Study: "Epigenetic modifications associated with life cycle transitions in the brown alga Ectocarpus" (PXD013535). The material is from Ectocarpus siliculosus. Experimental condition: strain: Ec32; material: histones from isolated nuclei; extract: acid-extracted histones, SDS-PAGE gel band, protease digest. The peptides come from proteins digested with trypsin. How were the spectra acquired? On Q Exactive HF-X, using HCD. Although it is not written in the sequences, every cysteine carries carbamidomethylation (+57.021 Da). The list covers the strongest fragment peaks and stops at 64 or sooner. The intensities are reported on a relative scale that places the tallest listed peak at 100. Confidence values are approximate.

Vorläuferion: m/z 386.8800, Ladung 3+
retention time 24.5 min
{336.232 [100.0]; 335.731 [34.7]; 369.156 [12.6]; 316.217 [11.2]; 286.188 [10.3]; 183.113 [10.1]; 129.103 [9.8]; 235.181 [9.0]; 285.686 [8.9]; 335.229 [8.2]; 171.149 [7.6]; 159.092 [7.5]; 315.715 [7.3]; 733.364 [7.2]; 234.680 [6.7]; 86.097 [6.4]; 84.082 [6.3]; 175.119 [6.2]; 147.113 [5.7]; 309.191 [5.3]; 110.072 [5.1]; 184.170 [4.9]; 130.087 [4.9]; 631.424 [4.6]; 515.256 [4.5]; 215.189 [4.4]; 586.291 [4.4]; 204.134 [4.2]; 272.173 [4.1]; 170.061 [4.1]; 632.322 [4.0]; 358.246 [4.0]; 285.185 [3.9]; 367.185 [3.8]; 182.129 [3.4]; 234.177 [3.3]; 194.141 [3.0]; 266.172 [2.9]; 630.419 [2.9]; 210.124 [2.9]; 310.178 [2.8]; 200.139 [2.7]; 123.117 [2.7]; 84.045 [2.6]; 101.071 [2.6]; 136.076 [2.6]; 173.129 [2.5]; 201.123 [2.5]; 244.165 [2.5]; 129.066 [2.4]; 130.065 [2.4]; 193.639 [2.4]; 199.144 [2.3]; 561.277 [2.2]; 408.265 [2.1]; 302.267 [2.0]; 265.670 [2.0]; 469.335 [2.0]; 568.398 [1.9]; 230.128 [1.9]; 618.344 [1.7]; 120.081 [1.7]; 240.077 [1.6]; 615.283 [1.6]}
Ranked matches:
1. QVVVTANHYK: 0.90
Calculated mass: 1157.6193 Da | Mass error: -1.0 ppm | Protein: Argonaute 1 (AGO1, D7FQK3) | Location: 126-135 | Taxon: Ectocarpus siliculosus | Precursor neutral mass: 1157.618 Da
Peak annotations: 84.05 imm(Q-NH3), 84.08 imm(K-NH3), 101.07 a1, 110.07 imm(H), 129.10 y1-H2O, 130.09 y1-NH3, 136.08 imm(Y), 147.11 y1, 200.14 a2, 210.12 b2-H2O, 309.19 b3-H2O, 310.18 y2, 367.19 y6^2, 408.27 b4-H2O, 561.28 y4, 615.28 y5-NH3, 632.32 y5, 733.36 y6